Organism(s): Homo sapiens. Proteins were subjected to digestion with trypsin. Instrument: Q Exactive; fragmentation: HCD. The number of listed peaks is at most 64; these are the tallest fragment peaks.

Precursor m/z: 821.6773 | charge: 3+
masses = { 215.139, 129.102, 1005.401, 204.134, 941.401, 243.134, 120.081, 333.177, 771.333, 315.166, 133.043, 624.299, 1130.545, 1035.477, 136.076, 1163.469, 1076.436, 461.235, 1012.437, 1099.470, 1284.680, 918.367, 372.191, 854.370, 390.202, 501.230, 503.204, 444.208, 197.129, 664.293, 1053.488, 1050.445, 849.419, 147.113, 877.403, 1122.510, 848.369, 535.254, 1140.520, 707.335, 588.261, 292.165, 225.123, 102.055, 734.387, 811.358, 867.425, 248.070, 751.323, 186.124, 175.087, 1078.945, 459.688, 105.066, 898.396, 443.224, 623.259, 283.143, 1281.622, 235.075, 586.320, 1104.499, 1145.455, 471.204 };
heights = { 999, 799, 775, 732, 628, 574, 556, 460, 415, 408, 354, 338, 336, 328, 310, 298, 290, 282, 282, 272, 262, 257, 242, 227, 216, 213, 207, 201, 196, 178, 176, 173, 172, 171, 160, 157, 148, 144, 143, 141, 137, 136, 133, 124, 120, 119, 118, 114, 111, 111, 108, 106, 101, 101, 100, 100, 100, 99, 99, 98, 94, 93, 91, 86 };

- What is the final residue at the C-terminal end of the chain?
  K = lysine.

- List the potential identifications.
    ELFYKADGESC(cam)SASM(ox)M(ox)YQEGK, almost certain, 99%

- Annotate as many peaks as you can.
  a2 at 215.139; y1-H2O at 129.102; y8 at 1005.401; y2 at 204.134; y8-CH4SO at 941.401; b2 at 243.134; imm(F) at 120.081; y3 at 333.177; y6 at 771.333; y3-H2O at 315.166; imm(C(cam)) at 133.043; y5 at 624.299; b9-H2O at 1035.477; imm(Y) at 136.076; y10 at 1163.469; y9 at 1076.436; y4 at 461.235; y9-CH4SO at 1012.437; y10-CH4SO at 1099.470; y7 at 918.367; b3-H2O at 372.191; y7-CH4SO at 854.370; b3 at 390.202; y8(2+) at 503.204; y4-NH3 at 444.208; b9 at 1053.488; b7-H2O at 849.419; y1 at 147.113; b10-H2O at 1122.510; b4-H2O at 535.254; b10 at 1140.520; y6-CH4SO at 707.335; int. YK at 292.165; b2-H2O at 225.123; a1 at 102.055; b6-H2O at 734.387; b7 at 867.425; int. SC(cam) at 248.070; y2-H2O at 186.124; y7(2+) at 459.688; y4-H2O at 443.224; int. SM(ox) at 235.075; y10-H2O at 1145.455; y8-CH4SO(2+) at 471.204